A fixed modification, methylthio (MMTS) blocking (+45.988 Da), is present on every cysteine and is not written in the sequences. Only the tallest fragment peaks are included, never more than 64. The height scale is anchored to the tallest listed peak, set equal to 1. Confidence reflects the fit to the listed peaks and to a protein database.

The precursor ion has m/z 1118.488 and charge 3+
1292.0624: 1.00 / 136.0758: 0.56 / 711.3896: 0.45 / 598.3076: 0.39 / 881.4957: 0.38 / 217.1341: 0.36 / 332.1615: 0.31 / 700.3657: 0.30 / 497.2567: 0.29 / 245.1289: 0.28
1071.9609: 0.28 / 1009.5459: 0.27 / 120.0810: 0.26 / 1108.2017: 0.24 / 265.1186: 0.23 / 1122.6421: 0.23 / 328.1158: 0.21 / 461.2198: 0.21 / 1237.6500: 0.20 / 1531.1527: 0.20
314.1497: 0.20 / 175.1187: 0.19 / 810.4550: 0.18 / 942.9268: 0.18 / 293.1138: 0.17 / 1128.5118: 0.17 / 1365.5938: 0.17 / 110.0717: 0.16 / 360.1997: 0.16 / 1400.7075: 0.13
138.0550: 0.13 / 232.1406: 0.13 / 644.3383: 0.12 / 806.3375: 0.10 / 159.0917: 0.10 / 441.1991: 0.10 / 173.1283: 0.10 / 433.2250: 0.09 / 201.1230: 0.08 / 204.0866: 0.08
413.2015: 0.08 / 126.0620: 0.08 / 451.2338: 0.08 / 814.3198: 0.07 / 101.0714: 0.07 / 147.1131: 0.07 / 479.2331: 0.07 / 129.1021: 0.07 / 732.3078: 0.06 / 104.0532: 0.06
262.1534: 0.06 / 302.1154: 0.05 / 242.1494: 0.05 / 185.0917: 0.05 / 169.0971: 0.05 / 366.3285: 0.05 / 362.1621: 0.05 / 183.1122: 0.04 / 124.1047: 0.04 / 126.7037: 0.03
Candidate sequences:
  YEPFSFPDDIGSNN(+0.98)CGYYDLQAVLTHQGR, leaning
  YEPFSFPDDIGSN(+0.98)NCGYYDLQAVLTHQGR, doubtful
Protein match: Ubiquitin carboxyl-terminal hydrolase (USP14, A0A8V0XRD1); Organism: Gallus gallus; Neutral mass: 3352.442 Da
Annotated peaks (best match):
m/z 175.1187: y1
m/z 232.1406: y2
m/z 360.1997: y3
m/z 497.2567: y4
m/z 598.3076: y5
m/z 711.3896: y6
m/z 810.4550: y7
m/z 881.4957: y8
m/z 1009.5459: y9
m/z 1122.6421: y10
m/z 1237.6500: y11
m/z 1400.7075: y12
m/z 942.9268: y16++
m/z 1071.9609: y19++
m/z 1128.5118: y20++
m/z 1292.0624: y23++
m/z 1365.5938: y24++
m/z 1531.1527: y27++
m/z 293.1138: b2
m/z 265.1186: a2
m/z 217.1341: int. PF-CO
m/z 242.1494: int. LQ
m/z 245.1289: int. PF
m/z 314.1497: int. PFS-H2O
m/z 328.1158: int. PDD
m/z 332.1615: int. PFS
m/z 441.1991: int. PDDI
m/z 101.0714: immonium Q
m/z 110.0717: immonium H
m/z 120.0810: immonium F
m/z 136.0758: immonium Y

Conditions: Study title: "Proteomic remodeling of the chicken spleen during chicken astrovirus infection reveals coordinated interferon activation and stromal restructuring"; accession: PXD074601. Species: Gallus gallus. Enzymatic digestion was performed using trypsin. The instrument was Q Exactive.